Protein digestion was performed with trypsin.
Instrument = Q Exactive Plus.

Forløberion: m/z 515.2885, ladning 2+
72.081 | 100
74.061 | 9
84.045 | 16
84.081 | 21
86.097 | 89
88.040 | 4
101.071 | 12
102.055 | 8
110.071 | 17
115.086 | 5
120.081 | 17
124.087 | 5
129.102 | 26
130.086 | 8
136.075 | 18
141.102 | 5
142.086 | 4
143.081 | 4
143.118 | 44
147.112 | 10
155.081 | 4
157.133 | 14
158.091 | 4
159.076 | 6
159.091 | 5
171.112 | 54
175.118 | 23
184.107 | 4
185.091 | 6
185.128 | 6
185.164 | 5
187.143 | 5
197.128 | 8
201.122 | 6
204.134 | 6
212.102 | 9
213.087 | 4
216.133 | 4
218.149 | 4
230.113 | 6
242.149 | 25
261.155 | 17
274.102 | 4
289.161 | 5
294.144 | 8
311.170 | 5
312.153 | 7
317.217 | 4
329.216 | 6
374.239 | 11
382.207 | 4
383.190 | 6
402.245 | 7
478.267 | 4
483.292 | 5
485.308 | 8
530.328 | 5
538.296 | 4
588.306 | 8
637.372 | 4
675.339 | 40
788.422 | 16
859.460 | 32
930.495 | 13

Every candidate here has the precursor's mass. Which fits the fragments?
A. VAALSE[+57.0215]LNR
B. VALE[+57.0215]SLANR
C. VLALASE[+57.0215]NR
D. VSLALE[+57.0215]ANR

A, sequence VAALSE[+57.0215]LNR.

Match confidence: 90%
Assigned peaks:
  72.08 V immonium
  86.10 L/I immonium
  171.11 b2
  143.12 a2
  675.34 y5
  859.46 y7
  242.15 b3
  175.12 y1
  788.42 y6
  157.13 internal AL-28
  930.50 y8
  588.31 y4
  402.25 y3
  201.12 internal LS
  185.13 internal AL
  115.09 internal AA-28
  289.16 y2
  158.09 y1-17
  143.08 internal AA
  274.10 internal SE[+57.0215]